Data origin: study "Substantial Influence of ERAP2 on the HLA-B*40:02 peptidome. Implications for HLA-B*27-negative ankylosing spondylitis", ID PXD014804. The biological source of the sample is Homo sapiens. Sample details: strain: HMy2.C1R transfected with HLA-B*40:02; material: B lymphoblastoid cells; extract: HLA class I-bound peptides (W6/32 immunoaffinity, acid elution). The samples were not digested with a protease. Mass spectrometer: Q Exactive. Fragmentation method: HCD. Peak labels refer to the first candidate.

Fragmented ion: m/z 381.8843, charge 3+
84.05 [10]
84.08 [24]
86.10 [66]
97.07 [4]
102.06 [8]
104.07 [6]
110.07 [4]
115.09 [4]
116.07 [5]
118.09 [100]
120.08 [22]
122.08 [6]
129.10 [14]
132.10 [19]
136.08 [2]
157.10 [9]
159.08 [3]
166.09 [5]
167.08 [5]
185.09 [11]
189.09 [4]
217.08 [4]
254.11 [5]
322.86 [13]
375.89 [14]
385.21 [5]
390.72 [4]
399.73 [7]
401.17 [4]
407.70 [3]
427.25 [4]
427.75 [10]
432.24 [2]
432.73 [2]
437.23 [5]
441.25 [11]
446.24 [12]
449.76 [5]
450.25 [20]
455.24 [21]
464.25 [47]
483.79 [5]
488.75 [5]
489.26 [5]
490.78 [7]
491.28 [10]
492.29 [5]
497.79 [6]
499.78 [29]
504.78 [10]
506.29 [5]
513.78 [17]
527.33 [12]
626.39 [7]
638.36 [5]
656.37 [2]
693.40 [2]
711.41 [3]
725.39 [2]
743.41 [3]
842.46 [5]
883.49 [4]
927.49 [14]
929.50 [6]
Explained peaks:
ion	m/z
y1 +V	118.09
b4	527.33
b6 +PS	711.41
b7 2+ +S	399.73
b8 +E	927.49
b8 2+	464.25
b9 2+ +V	513.78
b6-H2O	693.40
b7-H2O 2+	390.72
b8-H2O 2+	455.24
b9-H2O 2+	504.78
int(PS-CO)	157.10
int(PS-H2O)	167.08
int(PS)	185.09
int(SE-CO)	189.09
int(SE)	217.08
int(LPSS)	385.21
int(PSSE)	401.17
imm(E-H2O)	84.05
imm(K-NH3)	84.08
imm(L/I)	86.10
imm(E)	102.06
Possible identities:
* REKLPSSEVV (99%)
Mods: none | Precursor mass error: +1.3 ppm | Explained intensity: 55% | Bond coverage: 5 of 9 | Protein match: TRAF-interacting protein with FHA domain-containing protein A (TIFA, Q96CG3) | Position in protein: 38-47 | Organism: Homo sapiens | Precursor neutral mass: 1142.631 Da